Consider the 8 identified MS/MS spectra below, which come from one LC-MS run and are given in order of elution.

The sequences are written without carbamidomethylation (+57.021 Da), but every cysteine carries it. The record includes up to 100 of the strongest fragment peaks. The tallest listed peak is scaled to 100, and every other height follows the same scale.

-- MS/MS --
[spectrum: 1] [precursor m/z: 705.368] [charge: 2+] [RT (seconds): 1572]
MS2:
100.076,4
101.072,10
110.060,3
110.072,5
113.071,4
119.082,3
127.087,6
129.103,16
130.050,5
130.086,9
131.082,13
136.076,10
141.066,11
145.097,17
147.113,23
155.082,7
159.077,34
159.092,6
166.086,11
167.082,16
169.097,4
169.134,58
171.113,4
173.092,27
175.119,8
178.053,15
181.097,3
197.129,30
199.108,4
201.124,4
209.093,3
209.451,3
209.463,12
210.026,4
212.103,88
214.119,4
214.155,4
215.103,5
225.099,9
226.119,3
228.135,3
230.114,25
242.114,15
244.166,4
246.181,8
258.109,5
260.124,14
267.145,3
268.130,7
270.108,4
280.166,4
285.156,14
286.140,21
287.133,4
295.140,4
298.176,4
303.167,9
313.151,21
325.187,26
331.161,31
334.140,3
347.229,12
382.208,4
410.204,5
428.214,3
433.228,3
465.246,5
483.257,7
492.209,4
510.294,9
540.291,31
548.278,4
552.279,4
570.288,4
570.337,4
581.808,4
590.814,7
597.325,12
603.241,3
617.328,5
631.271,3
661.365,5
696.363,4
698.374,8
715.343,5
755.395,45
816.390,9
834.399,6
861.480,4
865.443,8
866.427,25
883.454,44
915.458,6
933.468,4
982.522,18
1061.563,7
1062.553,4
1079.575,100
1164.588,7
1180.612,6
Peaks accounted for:
y1	147.113
y2	246.181
y3	347.229
y4	510.294
y5	597.325
y6	698.374
y7	755.395
y8	883.454
y9	982.522
y10	1079.575
y10²⁺	540.291
y11	1180.612
y11²⁺	590.814
b2	159.077
b3	230.114
b4	331.161
b5	428.214
y1-H2O	129.103
y1-NH3	130.086
y8-H2O	865.443
y8-NH3	866.427
y8-H2O²⁺	433.228
y10-H2O	1061.563
y10-NH3	1062.553
y11-H2O²⁺	581.808
y12-H2O²⁺	617.328
b2-H2O	141.066
b3-H2O	212.103
b4-H2O	313.151
b5-H2O	410.204
a2	131.082
a4	303.167
precursor-H2O²⁺	696.363
AT-CO internal	145.097
AT-H2O internal	155.082
PV-CO internal	169.134
TP-CO internal	171.113
AT internal	173.092
TP-H2O internal	181.097
PV internal	197.129
TP internal	199.108
TV internal	201.124
VQ internal	228.135
SAT-H2O internal	242.114
SAT internal	260.124
TPV-H2O internal	280.166
VQG internal	285.156
QGT internal	287.133
TPV internal	298.176
PVQ internal	325.187
PVQG internal	382.208
PVQGT internal	483.257
PVQGTS internal	570.288
Q immonium	101.072
Y immonium	136.076
Suggested sequence: ASATPVQGTSYTVK
Match confidence: almost certain
Order not fixed by the main ion series: A1-S2

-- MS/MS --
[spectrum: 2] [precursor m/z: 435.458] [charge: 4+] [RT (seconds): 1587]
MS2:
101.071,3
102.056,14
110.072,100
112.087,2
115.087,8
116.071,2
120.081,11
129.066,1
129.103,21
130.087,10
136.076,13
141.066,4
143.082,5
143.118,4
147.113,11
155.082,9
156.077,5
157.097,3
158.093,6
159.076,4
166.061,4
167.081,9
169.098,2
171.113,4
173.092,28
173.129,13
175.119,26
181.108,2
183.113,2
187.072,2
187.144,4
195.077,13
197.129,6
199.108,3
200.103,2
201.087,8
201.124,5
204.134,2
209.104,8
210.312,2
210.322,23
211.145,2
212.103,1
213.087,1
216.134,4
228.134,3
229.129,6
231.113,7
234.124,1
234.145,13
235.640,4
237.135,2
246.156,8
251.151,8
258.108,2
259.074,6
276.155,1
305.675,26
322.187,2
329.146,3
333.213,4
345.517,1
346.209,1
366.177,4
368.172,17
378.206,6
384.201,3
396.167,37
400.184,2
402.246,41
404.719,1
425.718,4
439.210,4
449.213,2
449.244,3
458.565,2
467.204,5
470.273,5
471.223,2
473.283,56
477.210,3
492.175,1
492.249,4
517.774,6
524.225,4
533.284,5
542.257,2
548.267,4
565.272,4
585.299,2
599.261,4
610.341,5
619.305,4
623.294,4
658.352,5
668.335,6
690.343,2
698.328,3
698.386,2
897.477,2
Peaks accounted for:
y1	147.113
y2	234.145
y3	333.213
y4	470.273
y4²⁺	235.640
y5	585.299
y6	698.386
y7³⁺	276.155
y8	897.477
y8²⁺	449.244
y9²⁺	517.774
y9³⁺	345.517
b2	201.087
y1-H2O	129.103
y1-NH3	130.087
y2-H2O	216.134
y7-H2O²⁺	404.719
a2	173.092
LHA internal	322.187
DLH internal	366.177
Q immonium	101.071
E immonium	102.056
H immonium	110.072
Suggested sequence: AEM[Oxidation]EDLHAQLDHVSK
Match confidence: almost certain
Order not fixed by the main ion series: A1-E2, M3-L6
Probably co-isolated: AAADAAAAAASDAAGK (3+, m/z 434.88): b2 143.082, y2 204.134, b4 329.146, y4 346.209, b5 400.184, b6 471.223, b7 542.257, y6 548.267, y7 619.305, y8 690.343

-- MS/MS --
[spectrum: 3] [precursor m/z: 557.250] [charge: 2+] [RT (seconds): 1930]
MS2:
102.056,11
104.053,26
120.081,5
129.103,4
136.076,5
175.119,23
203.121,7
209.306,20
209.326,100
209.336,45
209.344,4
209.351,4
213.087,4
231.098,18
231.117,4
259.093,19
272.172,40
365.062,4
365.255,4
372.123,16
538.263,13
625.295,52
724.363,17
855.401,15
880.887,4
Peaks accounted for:
y1	175.119
y4	538.263
y5	625.295
y6	724.363
y7	855.401
b2	259.093
b3-H2O	372.123
a1	102.056
a2	231.098
MV-CO internal	203.121
MV internal	231.117
M immonium	104.053
F immonium	120.081
Suggested sequence: EEMVSSFER
Match confidence: almost certain
Order not fixed by the main ion series: S6-E8

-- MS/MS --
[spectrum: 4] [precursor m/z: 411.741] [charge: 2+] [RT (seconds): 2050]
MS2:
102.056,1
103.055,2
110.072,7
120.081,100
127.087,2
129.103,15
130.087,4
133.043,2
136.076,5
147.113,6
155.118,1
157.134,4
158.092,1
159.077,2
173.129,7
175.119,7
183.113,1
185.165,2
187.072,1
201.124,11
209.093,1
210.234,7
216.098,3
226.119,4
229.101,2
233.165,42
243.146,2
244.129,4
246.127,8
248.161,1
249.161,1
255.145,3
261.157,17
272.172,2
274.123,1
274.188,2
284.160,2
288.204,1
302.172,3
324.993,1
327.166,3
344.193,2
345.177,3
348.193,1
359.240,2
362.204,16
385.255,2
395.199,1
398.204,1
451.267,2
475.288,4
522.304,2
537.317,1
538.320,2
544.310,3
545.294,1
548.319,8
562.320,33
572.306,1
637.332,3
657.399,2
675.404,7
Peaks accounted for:
y1	147.113
y3	362.204
y4	475.288
y6	675.404
b2	261.157
b3	348.193
b5	562.320
y1-H2O	129.103
y1-NH3	130.087
y2-H2O	243.146
y2-NH3	244.129
y3-H2O	344.193
y3-NH3	345.177
y5-NH3	545.294
y6-H2O	657.399
b5-H2O	544.310
a2	233.165
LS-CO internal	173.129
LS-H2O internal	183.113
LS internal	201.124
TN internal	216.098
SLT-H2O internal	284.160
SLT internal	302.172
F immonium	120.081
Suggested sequence: FLSLTNK
Match confidence: almost certain
Order not fixed by the main ion series: none

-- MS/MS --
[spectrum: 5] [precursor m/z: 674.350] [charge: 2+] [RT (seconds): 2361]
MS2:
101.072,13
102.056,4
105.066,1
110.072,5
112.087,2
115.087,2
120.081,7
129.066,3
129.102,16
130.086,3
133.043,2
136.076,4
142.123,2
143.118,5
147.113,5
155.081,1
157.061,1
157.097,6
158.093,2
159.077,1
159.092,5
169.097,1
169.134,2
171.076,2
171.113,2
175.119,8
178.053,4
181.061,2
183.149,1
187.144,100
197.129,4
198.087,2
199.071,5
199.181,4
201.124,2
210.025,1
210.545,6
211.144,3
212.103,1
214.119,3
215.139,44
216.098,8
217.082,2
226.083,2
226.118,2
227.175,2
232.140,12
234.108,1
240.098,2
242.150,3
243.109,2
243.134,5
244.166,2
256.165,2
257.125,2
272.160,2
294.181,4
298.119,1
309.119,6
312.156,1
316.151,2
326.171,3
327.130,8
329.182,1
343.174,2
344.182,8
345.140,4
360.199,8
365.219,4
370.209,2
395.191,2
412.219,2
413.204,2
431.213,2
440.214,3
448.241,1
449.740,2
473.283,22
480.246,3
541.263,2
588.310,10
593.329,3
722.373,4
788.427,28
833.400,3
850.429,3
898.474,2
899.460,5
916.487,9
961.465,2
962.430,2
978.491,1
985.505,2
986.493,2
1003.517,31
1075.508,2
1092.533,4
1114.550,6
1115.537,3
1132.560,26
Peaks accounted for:
y1	147.113
y2	294.181
y3	365.219
y4	480.246
y5	593.329
y6	722.373
y7	850.429
y8	978.491
y9	1092.533
b2	157.097
b3	256.165
b4	370.209
y1-NH3	130.086
y7-NH3	833.400
y8-NH3	961.465
y9-NH3	1075.508
a2	129.102
Q immonium	101.072
E immonium	102.056
F immonium	120.081
Suggested sequence: GVVNQQELDAFK
Match confidence: highly likely
Order not fixed by the main ion series: G1-V2
Probably co-isolated: TLESQLSDLQGR (2+, m/z 673.85): y1 175.119, b2 215.139, y2 232.140, b3 344.182, y3 360.199, b4 431.213, y4 473.283, y5 588.310, y7 788.427, y8 916.487, y9 1003.517, y10 1132.560

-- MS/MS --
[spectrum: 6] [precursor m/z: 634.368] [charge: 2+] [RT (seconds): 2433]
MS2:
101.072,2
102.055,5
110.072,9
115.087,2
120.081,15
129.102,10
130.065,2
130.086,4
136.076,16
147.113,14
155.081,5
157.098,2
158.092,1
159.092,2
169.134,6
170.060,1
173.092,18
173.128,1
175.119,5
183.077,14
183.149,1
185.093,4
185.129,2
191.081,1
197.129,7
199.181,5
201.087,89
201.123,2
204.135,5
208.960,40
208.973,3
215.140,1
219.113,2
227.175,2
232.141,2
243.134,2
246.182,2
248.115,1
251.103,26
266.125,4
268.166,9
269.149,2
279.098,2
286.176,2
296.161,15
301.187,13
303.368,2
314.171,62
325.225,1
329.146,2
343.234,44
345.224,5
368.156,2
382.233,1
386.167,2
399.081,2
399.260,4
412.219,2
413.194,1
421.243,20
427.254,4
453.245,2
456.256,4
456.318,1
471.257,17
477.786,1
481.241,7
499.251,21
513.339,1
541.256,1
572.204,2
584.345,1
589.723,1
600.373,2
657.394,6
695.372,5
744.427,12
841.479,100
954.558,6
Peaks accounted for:
y1	147.113
y2	246.182
y3	343.234
y4	456.318
y5	513.339
y6	600.373
y7	657.394
y8	744.427
y9	841.479
y9²⁺	421.243
y10	954.558
y10²⁺	477.786
b2	201.087
b3	314.171
b4	427.254
y1-H2O	129.102
y1-NH3	130.086
y3-H2O	325.225
b2-H2O	183.077
b3-H2O	296.161
a1	102.055
a2	173.092
a3	286.176
a4	399.260
PS-CO internal	157.098
PV-CO internal	169.134
PS internal	185.093
AL internal	185.129
PV internal	197.129
LL-CO internal	199.181
LL internal	227.175
GLP internal	268.166
PSGS internal	329.146
PSGSG internal	386.167
PSGSGL internal	499.251
Suggested sequence: EALLPSGSGLPVK
Match confidence: almost certain
Order not fixed by the main ion series: E1-A2

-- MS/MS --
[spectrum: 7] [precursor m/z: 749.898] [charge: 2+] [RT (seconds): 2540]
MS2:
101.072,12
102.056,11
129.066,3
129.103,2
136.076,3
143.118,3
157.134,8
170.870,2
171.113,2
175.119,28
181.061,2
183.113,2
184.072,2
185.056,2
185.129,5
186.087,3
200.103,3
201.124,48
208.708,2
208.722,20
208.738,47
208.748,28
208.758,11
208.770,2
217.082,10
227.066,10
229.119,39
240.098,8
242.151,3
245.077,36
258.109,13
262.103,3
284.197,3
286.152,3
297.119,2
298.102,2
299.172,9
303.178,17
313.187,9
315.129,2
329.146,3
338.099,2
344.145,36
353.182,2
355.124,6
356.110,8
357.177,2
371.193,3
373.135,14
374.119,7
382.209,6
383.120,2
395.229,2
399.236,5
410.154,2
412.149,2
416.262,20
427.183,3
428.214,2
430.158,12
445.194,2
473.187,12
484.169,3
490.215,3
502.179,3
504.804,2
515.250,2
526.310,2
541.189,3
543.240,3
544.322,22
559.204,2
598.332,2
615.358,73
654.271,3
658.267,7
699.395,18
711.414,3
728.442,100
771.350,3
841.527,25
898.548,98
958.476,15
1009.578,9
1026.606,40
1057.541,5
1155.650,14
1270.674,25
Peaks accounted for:
y1	175.119
y2	303.178
y3	416.262
y4	544.322
y5	615.358
y6	728.442
y7	841.527
y8	898.548
y9	1026.606
y10	1155.650
y11	1270.674
b2	229.119
b3	344.145
b4	473.187
b6	658.267
b7	771.350
y2-NH3	286.152
y3-NH3	399.236
y4-H2O	526.310
y5-NH3	598.332
y6-NH3	711.414
y9-NH3	1009.578
a2	201.124
a4	445.194
GI-CO internal	143.118
GI internal	171.113
QG internal	186.087
AQ internal	200.103
ED-CO internal	217.082
ED-H2O internal	227.066
EQ-H2O internal	240.098
QL internal	242.151
ED internal	245.077
EQ internal	258.109
GII internal	284.197
EQG-H2O internal	297.119
QGI internal	299.172
IAQ internal	313.187
EQG internal	315.129
DEQ-H2O internal	355.124
EDE-H2O internal	356.110
DEQ internal	373.135
EDE internal	374.119
EQGI internal	428.214
DEQG internal	430.158
EDEQ internal	502.179
Q immonium	101.072
E immonium	102.056
Suggested sequence: VEDEQGIIAQLQR
Match confidence: almost certain
Order not fixed by the main ion series: V1-E2
Probably co-isolated: AIADAVGSDPAVWAR (2+, m/z 749.89): b2 185.129, b4 371.193, y6 699.395, y9 958.476, y10 1057.541

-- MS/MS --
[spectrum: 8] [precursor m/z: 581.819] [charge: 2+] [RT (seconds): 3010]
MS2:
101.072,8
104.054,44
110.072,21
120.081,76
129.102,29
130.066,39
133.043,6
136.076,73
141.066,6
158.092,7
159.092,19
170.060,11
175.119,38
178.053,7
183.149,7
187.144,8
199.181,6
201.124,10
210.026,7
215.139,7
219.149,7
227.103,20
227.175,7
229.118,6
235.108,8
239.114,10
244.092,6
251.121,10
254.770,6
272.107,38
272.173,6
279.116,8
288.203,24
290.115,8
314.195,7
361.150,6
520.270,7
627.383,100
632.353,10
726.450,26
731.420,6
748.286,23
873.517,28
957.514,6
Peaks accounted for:
y1	175.119
y2	288.203
y5	627.383
y5²⁺	314.195
y6	726.450
y7	873.517
b3	290.115
y1-NH3	158.092
b2-H2O	141.066
b3-H2O	272.107
MF-CO internal	251.121
MF internal	279.116
M immonium	104.054
F immonium	120.081
Suggested sequence: GTMFVPIELR
Match confidence: almost certain
Order not fixed by the main ion series: G1-M3, P6-E8

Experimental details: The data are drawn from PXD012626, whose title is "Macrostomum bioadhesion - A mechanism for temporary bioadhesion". Organism of origin: Macrostomum lignano. Recorded for this sample: strain: DV1; material: tail tissue; extract: deglycosylated. The protease here was trypsin. Fragment spectra were generated by HCD and measured on Q Exactive.